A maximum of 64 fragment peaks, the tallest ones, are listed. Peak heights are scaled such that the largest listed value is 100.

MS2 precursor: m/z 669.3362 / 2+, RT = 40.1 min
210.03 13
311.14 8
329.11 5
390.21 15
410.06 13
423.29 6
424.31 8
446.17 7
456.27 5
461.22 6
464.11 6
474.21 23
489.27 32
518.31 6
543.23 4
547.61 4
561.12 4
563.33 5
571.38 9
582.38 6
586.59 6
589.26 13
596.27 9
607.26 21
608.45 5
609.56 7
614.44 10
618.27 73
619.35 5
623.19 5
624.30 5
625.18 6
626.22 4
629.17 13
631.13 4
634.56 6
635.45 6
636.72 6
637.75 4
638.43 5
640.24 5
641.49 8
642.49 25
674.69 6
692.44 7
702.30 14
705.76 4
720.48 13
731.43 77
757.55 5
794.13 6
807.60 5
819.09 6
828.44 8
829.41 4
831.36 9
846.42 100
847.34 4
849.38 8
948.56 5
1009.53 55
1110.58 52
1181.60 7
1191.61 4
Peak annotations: 390.21 = y3 +NTR | 489.27 = y4 +V | 618.27 = y5 +E | 731.43 = y6 +I | 846.42 = y7 +D | 1009.53 = y8 +Y | 1110.58 = y9 +T | 1181.60 = y10 +A | 329.11 = b3 +K[Formyl]AT | 607.26 = b5 +YD | 720.48 = b6 +I | 849.38 = b7 +E | 948.56 = b8 +V | 828.44 = y7-H2O | 210.03 = b2-H2O | 311.14 = b3-H2O | 474.21 = b4-H2O | 589.26 = b5-H2O | 702.30 = b6-H2O | 831.36 = b7-H2O | 692.44 = a6 | 608.45 = b5 M+1 | 619.35 = y5 M+1 | 847.34 = y7 M+1
Candidate peptides:
- K[Formyl]ATYDIEVNTR, 50%
- [Formyl]-KATYDIEVNTR, 40%
Localization is not certain.
Neutral mass: 1336.658 Da

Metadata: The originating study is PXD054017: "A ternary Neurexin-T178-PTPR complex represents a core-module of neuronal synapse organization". Species in the dataset: Mus musculus and Rattus norvegicus. Experimental condition: material: brain membrane fraction; treatment: affinity purification with anti-TAFA2; method: Orbitrap Elite, CID top10. Enzyme used for proteolysis: trypsin. Fragmentation | CID. Fragment tolerance: 0.5 m/z.